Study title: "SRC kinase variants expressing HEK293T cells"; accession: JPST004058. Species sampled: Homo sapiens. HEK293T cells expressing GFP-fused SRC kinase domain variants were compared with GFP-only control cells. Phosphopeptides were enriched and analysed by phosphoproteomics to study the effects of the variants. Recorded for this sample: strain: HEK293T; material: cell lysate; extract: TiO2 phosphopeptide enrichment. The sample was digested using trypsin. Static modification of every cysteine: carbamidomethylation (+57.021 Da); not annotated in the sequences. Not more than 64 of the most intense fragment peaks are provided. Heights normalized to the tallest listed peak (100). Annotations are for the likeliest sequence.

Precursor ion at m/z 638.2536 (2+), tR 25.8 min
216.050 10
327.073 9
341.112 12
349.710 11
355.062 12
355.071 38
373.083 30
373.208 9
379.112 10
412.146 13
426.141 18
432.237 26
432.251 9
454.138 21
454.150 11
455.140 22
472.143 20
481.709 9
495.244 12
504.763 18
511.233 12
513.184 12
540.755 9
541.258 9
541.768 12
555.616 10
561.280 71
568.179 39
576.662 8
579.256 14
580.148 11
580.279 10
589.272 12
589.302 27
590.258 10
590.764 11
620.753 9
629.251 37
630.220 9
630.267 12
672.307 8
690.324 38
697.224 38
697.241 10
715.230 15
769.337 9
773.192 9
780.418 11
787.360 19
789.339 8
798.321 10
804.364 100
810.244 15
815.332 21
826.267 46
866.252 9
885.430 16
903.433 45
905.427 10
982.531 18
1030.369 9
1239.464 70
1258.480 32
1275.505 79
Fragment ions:
432.24 → y3 +WAR
561.28 → y4 +E
690.32 → y5 +E
804.36 → y6 +N
903.43 → y7 +V
373.08 → b2 +EY[Phospho]
472.14 → b3 +V
715.23 → b5 +NE
1030.37 → b7 +EW
672.31 → y5-H2O
885.43 → y7-H2O
355.07 → b2-H2O
454.14 → b3-H2O
568.18 → b4-H2O
697.22 → b5-H2O
826.27 → b6-H2O
589.27 → precursor-H3PO4++
629.25 → precursor-H2O++
1275.51 → precursor
Best candidate: EY[Phospho]VNEEWAR
Assignment confidence: 99%
Runners-up: -
Chemical formula: C53H75N14O21P
Monoisotopic mass: 1274.4969 Da
Intensity explained: 53%
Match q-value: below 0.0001
Source protein: SH3 domain-containing protein 19 (SH3D19, Q5HYK7)
Measured neutral mass: 1274.493 Da
Order not fixed by the main ion series: E1-Y2, A8-R9